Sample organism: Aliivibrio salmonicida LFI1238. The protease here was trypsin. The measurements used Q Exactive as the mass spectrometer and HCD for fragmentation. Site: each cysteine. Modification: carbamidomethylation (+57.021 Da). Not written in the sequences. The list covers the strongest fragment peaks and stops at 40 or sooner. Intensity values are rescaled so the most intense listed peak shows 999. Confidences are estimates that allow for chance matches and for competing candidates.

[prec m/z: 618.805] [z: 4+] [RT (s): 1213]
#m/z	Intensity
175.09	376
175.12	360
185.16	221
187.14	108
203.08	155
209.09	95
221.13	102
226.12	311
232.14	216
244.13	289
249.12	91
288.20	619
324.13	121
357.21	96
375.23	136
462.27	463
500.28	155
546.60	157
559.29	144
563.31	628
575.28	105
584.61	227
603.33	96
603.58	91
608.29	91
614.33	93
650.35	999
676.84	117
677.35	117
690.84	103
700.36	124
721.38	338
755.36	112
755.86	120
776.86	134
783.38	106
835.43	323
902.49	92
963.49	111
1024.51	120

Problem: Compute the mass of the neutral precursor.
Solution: 2471.191 Da, i.e. (m/z − 1.00728) × 4.

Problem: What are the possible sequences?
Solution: {"AMDKIFTLHADHEQNASTSTVR": "firm"}

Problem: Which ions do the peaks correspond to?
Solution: 175.09 a2; 175.12 y1; 203.08 b2; 221.13 FT-CO internal; 244.13 DK internal; 249.12 FT internal; 324.13 HAD internal; 357.21 DKI internal; 375.23 y3; 462.27 y4; 546.60 b14^3; 559.29 b5; 563.31 y5; 584.61 b15^3; 608.29 b16^3; 650.35 y6; 690.84 b12^2; 721.38 y7; 755.36 b13^2; 755.86 b13^2 13C; 776.86 y14^2; 835.43 y8; 902.49 b8-H2O; 963.49 y9

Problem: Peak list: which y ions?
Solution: y1, y3, y4, y5, y6, y7, y8, y9 and y14.

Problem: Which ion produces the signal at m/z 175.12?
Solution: The peak at m/z 175.12 is assigned to y1, which represents the last residue (R), charge 1+.